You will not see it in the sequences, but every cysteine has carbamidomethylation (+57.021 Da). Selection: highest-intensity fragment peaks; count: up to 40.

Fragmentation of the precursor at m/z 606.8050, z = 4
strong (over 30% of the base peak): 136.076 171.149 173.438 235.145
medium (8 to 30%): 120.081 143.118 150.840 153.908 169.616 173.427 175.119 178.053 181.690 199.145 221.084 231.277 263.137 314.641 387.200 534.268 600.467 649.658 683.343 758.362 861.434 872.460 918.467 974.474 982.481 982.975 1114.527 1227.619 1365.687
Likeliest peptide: VVYVENDIQHLQDLSHFPDR [strong]
Calculated mass: 2423.1870 Da
Precursor mass error: +1.6 ppm
Intensity explained: 44%
Backbone bonds with an ion: 8 of 19
Protein: WD repeat-containing protein 62 (Wdr62, Q3U3T8)
Protein positions: 462-481
Observed mass: 2423.191 Da
Order not shown by the fragments: Y3-V4, E5-H10, Q12-L14, S15-H16, P18-D19
Fragment assignments:
imm F 120.08
imm Y 136.08
a2 171.15
y1 175.12
b2 199.15
y3 387.20
y4 534.27
y6 758.36
y16^2 982.48
y16^2+i 982.98
y9 1114.53
y10 1227.62

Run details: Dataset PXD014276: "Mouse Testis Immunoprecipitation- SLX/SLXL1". The sample originates from Mus musculus. Immunoprecipitation of SLX/SLXL1 from mouse testis lysate followed by mass spectrometry. Testes from wild type, Slx knockout, Slxl1 knockout and double knockout males were compared to identify interacting proteins. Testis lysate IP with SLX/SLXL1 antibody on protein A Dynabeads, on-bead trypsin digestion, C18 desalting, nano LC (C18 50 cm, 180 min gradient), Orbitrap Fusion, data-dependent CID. Recorded for this sample: material: testis lysate; treatment: SLX/SLXL1 antibody immunoprecipitation. The proteins were cleaved with trypsin. Fragmentation mode: HCD.